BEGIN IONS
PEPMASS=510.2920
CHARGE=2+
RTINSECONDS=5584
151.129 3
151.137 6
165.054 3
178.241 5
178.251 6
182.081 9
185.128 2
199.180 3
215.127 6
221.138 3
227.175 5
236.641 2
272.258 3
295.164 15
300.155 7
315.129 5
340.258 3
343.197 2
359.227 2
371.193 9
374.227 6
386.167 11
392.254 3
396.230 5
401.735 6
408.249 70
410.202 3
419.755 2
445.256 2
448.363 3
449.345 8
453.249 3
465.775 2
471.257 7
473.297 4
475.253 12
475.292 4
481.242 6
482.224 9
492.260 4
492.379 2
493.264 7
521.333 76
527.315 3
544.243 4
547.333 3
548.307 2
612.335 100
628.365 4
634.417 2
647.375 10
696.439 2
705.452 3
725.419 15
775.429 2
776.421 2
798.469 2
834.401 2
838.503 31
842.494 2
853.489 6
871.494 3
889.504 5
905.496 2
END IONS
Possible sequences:
* DAQALLLLY (99%)
Modified residues: none
Calculated monoisotopic mass: 1018.5699 Da
Precursor error: -0.4 ppm
Share of listed intensity explained: 65%
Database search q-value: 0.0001
From protein: Ras-related protein Rab-37 (RAB37, Q96AX2)
Taxon: Homo sapiens
Identified fragments: 182.081 y1; 295.164 y2; 408.249 y3; 521.333 y4; 634.417 y5; 705.452 y6; 315.129 b3; 386.167 b4; 612.335 b6; 725.419 b7; 838.503 b8; 481.242 b5-H2O; 482.224 b5-NH3; 185.128 int(AL); 199.180 int(LL-CO); 227.175 int(LL); 340.258 int(LLL)

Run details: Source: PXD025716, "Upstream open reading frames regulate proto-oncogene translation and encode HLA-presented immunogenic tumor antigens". Taxon: Homo sapiens. Sample details: material: CD34-enriched hematopoietic progenitor cells from mobilized blood; clinical group: benign (no hematological malignancy); extract: HLA class I peptides (W6/32 immunoaffinity); method: nano-LC-MS/MS, Orbitrap Fusion Lumos, CID, positive. Measurement was carried out with no protease digestion. Tandem mass spectra were obtained by CID.